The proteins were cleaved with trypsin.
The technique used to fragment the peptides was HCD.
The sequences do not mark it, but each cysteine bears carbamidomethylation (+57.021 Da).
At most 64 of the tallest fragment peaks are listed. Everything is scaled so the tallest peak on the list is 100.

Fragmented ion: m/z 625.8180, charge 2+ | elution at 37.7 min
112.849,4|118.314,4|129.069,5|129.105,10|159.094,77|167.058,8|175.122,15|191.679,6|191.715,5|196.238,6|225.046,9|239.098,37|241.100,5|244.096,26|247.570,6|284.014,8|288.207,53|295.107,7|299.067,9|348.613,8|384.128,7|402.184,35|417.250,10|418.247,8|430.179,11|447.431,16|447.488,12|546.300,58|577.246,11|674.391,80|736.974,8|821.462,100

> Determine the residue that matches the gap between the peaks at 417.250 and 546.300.
Subtraction gives 129.050, which matches the residue mass of glutamate (E) (129.043).

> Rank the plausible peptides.
AGDWFKEELR
ID confidence: confident

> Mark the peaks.
b2 129.069
imm. W 159.094
y1 175.122
b3 244.096
y2 288.207
a4 402.184
y3 417.250
b4 430.179
y4 546.300
b5 577.246
y5 674.391
y6 821.462

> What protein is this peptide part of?
Wings apart-like protein homolog (WAPL, Q7Z5K2), residues 807 to 816.

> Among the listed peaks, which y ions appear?
y1, y2, y3, y4, y5 and y6.

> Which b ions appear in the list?
b2, b3, b4 and b5.